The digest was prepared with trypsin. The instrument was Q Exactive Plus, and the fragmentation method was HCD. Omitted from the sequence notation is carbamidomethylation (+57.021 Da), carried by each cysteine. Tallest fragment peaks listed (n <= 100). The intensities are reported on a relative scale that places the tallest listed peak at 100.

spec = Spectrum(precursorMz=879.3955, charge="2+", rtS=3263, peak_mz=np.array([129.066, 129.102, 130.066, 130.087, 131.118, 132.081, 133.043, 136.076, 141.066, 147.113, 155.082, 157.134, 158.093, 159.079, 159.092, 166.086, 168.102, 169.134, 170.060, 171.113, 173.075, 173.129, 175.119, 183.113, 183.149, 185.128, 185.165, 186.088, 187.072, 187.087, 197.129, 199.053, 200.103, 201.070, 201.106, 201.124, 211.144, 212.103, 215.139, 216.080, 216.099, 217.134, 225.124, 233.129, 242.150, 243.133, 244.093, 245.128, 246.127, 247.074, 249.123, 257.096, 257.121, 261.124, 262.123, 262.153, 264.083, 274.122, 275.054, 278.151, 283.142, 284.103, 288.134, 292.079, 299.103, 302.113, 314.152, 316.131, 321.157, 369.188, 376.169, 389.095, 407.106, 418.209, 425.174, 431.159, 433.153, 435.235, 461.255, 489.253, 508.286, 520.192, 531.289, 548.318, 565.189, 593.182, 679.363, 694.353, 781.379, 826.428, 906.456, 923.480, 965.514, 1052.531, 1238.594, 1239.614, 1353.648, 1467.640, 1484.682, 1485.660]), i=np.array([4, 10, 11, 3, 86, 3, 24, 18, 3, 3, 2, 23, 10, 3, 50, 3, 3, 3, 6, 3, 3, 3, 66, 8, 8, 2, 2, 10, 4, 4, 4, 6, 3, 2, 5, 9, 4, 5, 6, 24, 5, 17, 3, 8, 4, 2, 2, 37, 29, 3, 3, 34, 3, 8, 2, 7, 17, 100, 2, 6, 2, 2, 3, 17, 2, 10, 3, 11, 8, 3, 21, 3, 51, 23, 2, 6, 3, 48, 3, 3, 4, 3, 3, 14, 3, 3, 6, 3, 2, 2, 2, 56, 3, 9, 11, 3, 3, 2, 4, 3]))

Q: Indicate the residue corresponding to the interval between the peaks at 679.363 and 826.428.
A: Between the peaks lies a gap of 147.065, matching phenylalanine (F), for which the residue mass is 147.068.

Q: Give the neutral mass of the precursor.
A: 1756.776 Da, from (m/z − 1.00728) × 2.

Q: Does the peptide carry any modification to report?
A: The answer is no.

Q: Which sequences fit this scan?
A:
#1 ICMDWEPFMLPYR (0.99)

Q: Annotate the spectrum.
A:
b2	274.122
y1	175.119
y7	923.480
internal CMD	407.106
immonium W	159.092
y3	435.235
internal PF	245.128
a2	246.127
immonium C(cam)	133.043
y3-NH3	418.209
internal PFM	376.169
immonium Y	136.076
internal CM	292.079
internal CM-CO	264.083
internal PF-CO	217.134
y4	548.318
y9	1238.594
internal WE	316.131
internal DW	302.113
y1-NH3	158.093
y8	1052.531
internal LP-CO	183.149
internal PY	261.124
internal PY-CO	233.129
y2-NH3	321.157
internal DWE	431.159
y5	679.363
y11	1484.682
internal LP	211.144
y4-NH3	531.289
internal PFML	489.253
b4	520.192
internal MDW	433.153
internal WE-CO	288.134
internal CMDW	593.182
internal MD	247.074
y10	1353.648
y6	826.428
y7-NH3	906.456
y11-NH3	1467.640